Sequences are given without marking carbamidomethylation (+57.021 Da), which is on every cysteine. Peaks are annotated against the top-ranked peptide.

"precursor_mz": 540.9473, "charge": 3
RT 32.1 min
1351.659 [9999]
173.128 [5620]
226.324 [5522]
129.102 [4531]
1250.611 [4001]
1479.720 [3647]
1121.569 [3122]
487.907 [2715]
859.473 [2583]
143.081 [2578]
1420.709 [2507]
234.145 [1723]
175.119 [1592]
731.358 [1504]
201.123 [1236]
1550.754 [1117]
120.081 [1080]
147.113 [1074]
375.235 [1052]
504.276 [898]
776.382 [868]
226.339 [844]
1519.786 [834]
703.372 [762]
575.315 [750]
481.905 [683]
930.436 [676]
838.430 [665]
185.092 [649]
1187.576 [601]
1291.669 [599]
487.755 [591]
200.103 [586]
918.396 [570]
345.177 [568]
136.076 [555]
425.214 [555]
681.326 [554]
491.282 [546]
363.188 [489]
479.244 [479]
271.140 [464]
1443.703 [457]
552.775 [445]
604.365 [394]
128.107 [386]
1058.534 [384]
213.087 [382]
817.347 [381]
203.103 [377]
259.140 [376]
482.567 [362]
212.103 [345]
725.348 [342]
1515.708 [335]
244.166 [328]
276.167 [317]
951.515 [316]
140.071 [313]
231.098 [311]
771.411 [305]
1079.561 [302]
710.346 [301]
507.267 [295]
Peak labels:
ion	m/z
y1	147.11
y2	234.15
y3	363.19
y4	491.28
y5	604.37
y11	1291.67
y12	1420.71
y13	1519.79
y13³⁺	507.27
b2	201.12
b8	918.40
y1-H2O	129.10
y3-H2O	345.18
a2	173.13
Peptide candidates:
- TVEMRDGEVIKESK - 0.99
PTMs: none
Chemical formula: C67H117N19O25S
Calculated mass: 1619.8189 Da
Explained intensity: 26%
Backbone bonds with an ion: 9 of 13
Species: Rattus norvegicus
Stretches of unproven order: M4-E8
Likely also present: AAQTEFDRQAEVTR (3+), giving b2 143.08, y1 175.12, b3 271.14, y2 276.17, y3 375.24, y4 504.28, y5 575.32, y6 703.37, y7 859.47, y9 1121.57, y10 1250.61, y11 1351.66, y12 1479.72, y13 1550.75

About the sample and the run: The sample was sourced from Rattus norvegicus. Conditions of this sample: strain: Brown Norway; material: visual cortex; treatment: orchiectomy. Proteins were digested with trypsin. Acquired on Orbitrap Exploris 480.